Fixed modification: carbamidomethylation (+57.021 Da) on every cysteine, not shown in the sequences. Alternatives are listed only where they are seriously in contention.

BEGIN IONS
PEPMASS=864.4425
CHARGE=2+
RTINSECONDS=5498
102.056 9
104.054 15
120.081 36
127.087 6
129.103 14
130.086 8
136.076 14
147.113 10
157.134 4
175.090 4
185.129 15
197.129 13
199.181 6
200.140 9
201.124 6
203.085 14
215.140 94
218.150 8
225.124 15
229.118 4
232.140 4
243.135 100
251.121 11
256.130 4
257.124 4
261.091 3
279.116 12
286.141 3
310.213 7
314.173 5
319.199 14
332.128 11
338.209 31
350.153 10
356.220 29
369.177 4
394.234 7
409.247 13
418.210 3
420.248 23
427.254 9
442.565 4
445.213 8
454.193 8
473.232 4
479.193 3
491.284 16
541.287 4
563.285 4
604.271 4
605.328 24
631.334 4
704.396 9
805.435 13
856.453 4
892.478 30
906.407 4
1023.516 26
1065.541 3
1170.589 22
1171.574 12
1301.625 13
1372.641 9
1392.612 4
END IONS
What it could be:
1. ELIAMFMSTVNATTAK 99%
Mods: none
Molecular formula: C75H126N18O24S2
Precursor error: +4.1 ppm
Source protein: Large ribosomal subunit protein uL10 (rplJ, A0AA87NLT9)
Protein positions: 137-152
Observed mass: 1726.870 Da
Fragment assignments:
- y1, 147.113
- y2, 218.150
- y3, 319.199
- y4, 420.248
- y5, 491.284
- y6, 605.328
- y7, 704.396
- y8, 805.435
- y9, 892.478
- y10, 1023.516
- y11, 1170.589
- y12, 1301.625
- b2, 243.135
- b3, 356.220
- b4, 427.254
- y1-H2O, 129.103
- y1-NH3, 130.086
- y2-H2O, 200.140
- y2-NH3, 201.124
- b2-H2O, 225.124
- b3-H2O, 338.209
- b4-H2O, 409.247
- a1, 102.056
- a2, 215.140
- int IA-CO, 157.134
- int AM-CO, 175.090
- int IA, 185.129
- int AM, 203.085
- int MF-CO, 251.121
- int MF, 279.116
- int AMF, 350.153
- imm(M), 104.054
- imm(F), 120.081

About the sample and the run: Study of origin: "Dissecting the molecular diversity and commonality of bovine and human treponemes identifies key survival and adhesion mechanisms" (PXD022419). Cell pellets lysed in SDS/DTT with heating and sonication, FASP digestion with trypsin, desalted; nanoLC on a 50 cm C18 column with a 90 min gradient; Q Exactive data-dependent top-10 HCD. Experimental condition: organism: Treponema sp. T19; material: cell pellet. Digestion: trypsin. Instrument = Q Exactive.